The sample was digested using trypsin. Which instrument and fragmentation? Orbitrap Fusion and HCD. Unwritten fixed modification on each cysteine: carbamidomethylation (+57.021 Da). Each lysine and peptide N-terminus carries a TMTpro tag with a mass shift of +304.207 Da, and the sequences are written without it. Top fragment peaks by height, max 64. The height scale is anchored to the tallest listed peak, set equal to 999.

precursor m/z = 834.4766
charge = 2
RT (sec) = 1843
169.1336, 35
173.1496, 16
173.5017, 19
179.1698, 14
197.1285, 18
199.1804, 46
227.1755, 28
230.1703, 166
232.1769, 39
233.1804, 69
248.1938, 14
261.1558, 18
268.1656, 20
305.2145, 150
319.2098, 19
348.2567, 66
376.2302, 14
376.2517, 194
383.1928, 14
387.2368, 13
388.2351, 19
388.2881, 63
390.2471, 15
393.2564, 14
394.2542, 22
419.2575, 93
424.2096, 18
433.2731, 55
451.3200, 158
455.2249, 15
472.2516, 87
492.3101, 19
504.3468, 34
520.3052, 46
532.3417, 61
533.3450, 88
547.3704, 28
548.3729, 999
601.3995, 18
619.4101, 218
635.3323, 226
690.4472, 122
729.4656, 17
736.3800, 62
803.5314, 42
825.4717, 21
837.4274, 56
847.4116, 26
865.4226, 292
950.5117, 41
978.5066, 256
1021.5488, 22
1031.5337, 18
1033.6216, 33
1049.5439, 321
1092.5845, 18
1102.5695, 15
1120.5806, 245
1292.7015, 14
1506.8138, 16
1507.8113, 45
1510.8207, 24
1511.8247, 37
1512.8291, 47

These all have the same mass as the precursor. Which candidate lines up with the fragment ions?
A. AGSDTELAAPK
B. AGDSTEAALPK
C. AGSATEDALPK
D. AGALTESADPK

Option A, AGSDTELAAPK. Count the b and y ions that match: 16 for A, 11 for B, 7 for C and 7 for D.

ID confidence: near certain, 99%
Peak labels: 548.3729 y2, 1049.5439 b8, 865.4226 b6, 978.5066 b7, 1120.5806 b9, 635.3323 b4, 619.4101 y3, 376.2517 b1, 451.3200 y1, 305.2145 intact tag, 690.4472 y4, 348.2567 a1, 736.3800 b5, 837.4274 a6, 433.2731 b2, 520.3052 b3, 803.5314 y5, 950.5117 a7, 1033.6216 y7, 847.4116 b6-H2O, 1021.5488 a8, 825.4717 p-H2O++, 492.3101 a3, 601.3995 y3-H2O, 1092.5845 a9, 1031.5337 b8-H2O, 1102.5695 b9-H2O, 1292.7015 y10